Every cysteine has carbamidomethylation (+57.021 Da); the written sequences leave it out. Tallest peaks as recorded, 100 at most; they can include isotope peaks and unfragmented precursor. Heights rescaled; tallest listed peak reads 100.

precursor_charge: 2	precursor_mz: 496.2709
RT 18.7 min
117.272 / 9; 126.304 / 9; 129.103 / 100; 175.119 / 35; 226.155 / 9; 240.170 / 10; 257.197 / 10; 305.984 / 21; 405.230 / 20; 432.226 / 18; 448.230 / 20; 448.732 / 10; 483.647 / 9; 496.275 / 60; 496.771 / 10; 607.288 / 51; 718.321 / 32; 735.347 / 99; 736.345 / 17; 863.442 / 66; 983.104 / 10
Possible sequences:
1) KKQSDVMR (high, 99%)
Mods: none | Molecular formula: C40H74N14O13S | Monoisotopic mass: 990.5280 Da | Mass error: -0.8 ppm | Cleavages seen: 5 of 7 | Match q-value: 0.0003 | Source protein: Large ribosomal subunit protein eL15 (RPL15, P61313) | Organism: Homo sapiens | Precursor neutral mass: 990.527 Da | Residues the ladder does not order: S4-D5, V6-M7
Interpreted peaks:
- 175.119: y1
- 240.170: b2-NH3
- 257.197: b2
- 405.230: y3
- 432.226: y7(2+)
- 496.275: parent(2+)
- 607.288: y5
- 718.321: y6-NH3
- 735.347: y6
- 736.345: y6 13C
- 863.442: y7

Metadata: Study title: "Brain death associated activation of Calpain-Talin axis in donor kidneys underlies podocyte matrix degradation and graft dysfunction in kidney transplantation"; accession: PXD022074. Biological source: Homo sapiens. Experimental condition: run type: fraction series; material: kidney cortex biopsy, pooled; fraction: gel slice 19. Digestion of the proteins employed trypsin. The experiment used Q Exactive HF as its mass spectrometer.